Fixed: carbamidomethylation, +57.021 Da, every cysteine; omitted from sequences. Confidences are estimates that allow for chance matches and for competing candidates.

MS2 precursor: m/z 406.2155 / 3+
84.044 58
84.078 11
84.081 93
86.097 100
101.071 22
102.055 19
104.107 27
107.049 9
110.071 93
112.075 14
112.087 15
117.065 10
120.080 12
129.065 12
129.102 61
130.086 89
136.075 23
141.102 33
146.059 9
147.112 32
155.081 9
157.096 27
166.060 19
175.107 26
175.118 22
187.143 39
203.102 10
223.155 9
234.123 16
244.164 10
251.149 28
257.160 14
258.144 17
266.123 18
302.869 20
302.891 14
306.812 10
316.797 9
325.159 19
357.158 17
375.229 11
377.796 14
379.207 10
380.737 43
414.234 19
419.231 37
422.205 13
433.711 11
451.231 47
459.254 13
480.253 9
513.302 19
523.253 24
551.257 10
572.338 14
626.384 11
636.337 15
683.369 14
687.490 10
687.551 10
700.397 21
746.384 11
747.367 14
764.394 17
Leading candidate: TTIHQLTM(+15.99)QK
Probability: 0.99
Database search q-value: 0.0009 | Protein match: Desmoplakin (Dsp, E9Q557) | Protein positions: 1387-1396 | Taxon: Mus musculus | Neutral mass: 1215.625 Da | Order not fixed by the main ion series: M8-Q9
Explained peaks:
84.044 58 imm(Q-NH3)
84.078 11 n/a
84.081 93 imm(K-NH3)
86.097 100 imm(L/I)
101.071 22 imm(Q)
102.055 19 n/a
104.107 27 n/a
107.049 9 n/a
110.071 93 imm(H)
112.075 14 n/a
112.087 15 n/a
117.065 10 n/a
120.080 12 n/a
129.065 12 n/a
129.102 61 y1-H2O
130.086 89 y1-NH3
136.075 23 n/a
141.102 33 n/a
146.059 9 n/a
147.112 32 y1
155.081 9 n/a
157.096 27 n/a
166.060 19 n/a
175.107 26 a2
175.118 22 n/a
187.143 39 n/a
203.102 10 b2
223.155 9 n/a
234.123 16 n/a
244.164 10 n/a
251.149 28 n/a
257.160 14 y2-H2O
258.144 17 y2-NH3
266.123 18 n/a
302.869 20 n/a
302.891 14 n/a
306.812 10 n/a
316.797 9 n/a
325.159 19 n/a
357.158 17 n/a
375.229 11 n/a
377.796 14 n/a
379.207 10 internal IHQ
380.737 43 n/a
414.234 19 n/a
419.231 37 y7-CH4SO++
422.205 13 y3
433.711 11 n/a
451.231 47 y7++
459.254 13 y4-CH4SO
480.253 9 internal TIHQ
513.302 19 n/a
523.253 24 y4
551.257 10 n/a
572.338 14 y5-CH4SO
626.384 11 n/a
636.337 15 y5
683.369 14 n/a
687.490 10 n/a
687.551 10 n/a
700.397 21 y6-CH4SO
746.384 11 y6-H2O
747.367 14 y6-NH3
764.394 17 y6

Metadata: The biological source of the sample is Mus musculus. Experimental condition: genotype: wild type; treatment: anti-DBT antibody pull-down. Proteins were cut into peptides with trypsin. The instrument was Q Exactive, and the fragmentation method was HCD.